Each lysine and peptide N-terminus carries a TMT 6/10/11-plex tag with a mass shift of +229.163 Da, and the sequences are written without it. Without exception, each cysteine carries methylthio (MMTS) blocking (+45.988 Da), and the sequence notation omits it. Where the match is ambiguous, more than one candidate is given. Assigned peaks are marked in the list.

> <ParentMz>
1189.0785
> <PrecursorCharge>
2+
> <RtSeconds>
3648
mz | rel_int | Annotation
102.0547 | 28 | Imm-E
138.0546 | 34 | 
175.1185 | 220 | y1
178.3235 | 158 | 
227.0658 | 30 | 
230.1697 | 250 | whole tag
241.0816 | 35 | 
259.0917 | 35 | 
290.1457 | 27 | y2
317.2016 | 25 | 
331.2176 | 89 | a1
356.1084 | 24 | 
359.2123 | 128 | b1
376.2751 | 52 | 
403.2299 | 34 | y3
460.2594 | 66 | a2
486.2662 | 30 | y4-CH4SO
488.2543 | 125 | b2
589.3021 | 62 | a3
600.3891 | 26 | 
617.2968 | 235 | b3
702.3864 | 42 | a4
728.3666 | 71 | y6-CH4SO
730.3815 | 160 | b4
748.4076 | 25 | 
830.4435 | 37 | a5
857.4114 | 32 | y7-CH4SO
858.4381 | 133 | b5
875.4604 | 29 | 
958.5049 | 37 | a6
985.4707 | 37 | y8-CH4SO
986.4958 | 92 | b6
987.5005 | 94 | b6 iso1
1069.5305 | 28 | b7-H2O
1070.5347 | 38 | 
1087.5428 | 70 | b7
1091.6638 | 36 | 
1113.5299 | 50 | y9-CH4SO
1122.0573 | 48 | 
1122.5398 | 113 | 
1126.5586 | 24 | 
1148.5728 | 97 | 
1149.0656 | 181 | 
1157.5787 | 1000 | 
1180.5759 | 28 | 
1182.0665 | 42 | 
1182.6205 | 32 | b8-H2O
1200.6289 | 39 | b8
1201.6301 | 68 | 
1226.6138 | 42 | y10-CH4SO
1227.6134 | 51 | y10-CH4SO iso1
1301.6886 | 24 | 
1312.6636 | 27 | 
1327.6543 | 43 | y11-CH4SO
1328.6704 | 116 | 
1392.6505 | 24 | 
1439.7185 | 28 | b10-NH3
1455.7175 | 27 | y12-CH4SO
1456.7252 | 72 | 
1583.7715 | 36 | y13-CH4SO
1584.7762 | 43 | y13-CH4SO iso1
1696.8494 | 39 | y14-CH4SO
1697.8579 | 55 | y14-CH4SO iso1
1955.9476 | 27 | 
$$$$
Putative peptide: EEELQQTLQQEQNM(ox)LDR, secure, 99%
Protein match: Plectin (Plec, Q9QXS1)
Residues: 2207-2223
Observed mass: 2376.142 Da
Order not fixed by the main ion series: Q9-M14

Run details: Sample from Mus musculus. The proteins had been digested by trypsin. Analysis was carried out on Orbitrap Fusion Lumos.